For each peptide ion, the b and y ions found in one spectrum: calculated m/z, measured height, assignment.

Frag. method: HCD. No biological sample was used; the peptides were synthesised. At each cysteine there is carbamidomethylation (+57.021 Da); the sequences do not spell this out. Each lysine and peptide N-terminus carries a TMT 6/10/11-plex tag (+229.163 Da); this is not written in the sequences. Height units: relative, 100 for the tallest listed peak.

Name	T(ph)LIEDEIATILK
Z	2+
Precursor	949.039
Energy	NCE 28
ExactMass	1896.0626
peak_mz	Relative	Ion
376.276	95	y1
411.184	100	b1
489.360	86	y2
524.268	31	b2
602.444	29	y3
637.352	90	b3
703.492	44	y4
766.395	36	b4
774.529	73	y5
881.422	69	b5
887.613	32	y6
1010.464	23	b6
1016.655	64	y7
1123.549	25	b7
1131.682	28	y8
1194.586	12	b8
1260.725	42	y9
1373.809	24	y10
1486.893	30	y11
1521.802	8	b11

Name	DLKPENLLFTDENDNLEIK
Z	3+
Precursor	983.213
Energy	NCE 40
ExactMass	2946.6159
peak_mz	Relative	Ion
345.197	28	b1
376.276	50	y1
408.273	20	b3++
456.800	3	b4++
458.281	11	b2
489.360	34	y2
521.321	24	b5++
578.342	100	b6++
618.402	22	y3
634.884	53	b7++
691.426	26	b8++
731.486	10	y4
764.961	5	b9++
815.539	20	b3
845.529	9	y5
872.998	5	b11++
937.519	1	b12++
960.556	3	y6
1041.635	2	b5
1052.054	1	b14++
1074.599	3	y7
1155.677	7	b6
1203.642	2	y8
1268.761	3	b7
1318.669	2	y9
1381.846	2	b8
1419.716	2	y10

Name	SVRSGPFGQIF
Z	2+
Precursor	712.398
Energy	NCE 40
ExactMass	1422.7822
peak_mz	Relative	Ion
166.086	25	y1
279.170	16	y2
317.202	16	b1
358.716	7	b5++
407.243	8	b6++
416.271	13	b2
480.777	11	b7++
509.288	32	b8++
572.372	6	b3
573.317	100	b9++
629.859	9	b10++
659.404	2	b4
708.372	2	y6
716.425	4	b5
765.393	1	y7
813.478	2	b6
1008.526	2	y9
1017.568	20	b8
1107.595	3	y10
1145.626	17	b9

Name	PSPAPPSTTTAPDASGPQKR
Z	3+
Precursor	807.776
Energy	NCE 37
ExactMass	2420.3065
peak_mz	Relative	Ion
175.119	13	y1
407.758	6	y5++
414.255	36	b2
451.274	6	y6++
486.793	74	y7++
582.345	100	b4
592.833	28	y9++
628.351	10	y10++
678.875	5	y11++
679.398	6	b5
729.399	5	y12++
814.510	6	y5
823.439	4	y14++
863.482	10	b7
871.965	8	y15++
901.542	7	y6
920.492	69	y16++
956.010	4	y17++
964.530	8	b8
972.579	27	y7
1004.537	10	y18++
1087.606	6	y8
1124.105	8	b19++
1166.625	6	b10
1184.658	34	y9
1237.663	4	b11
1255.696	7	y10
1449.742	4	b13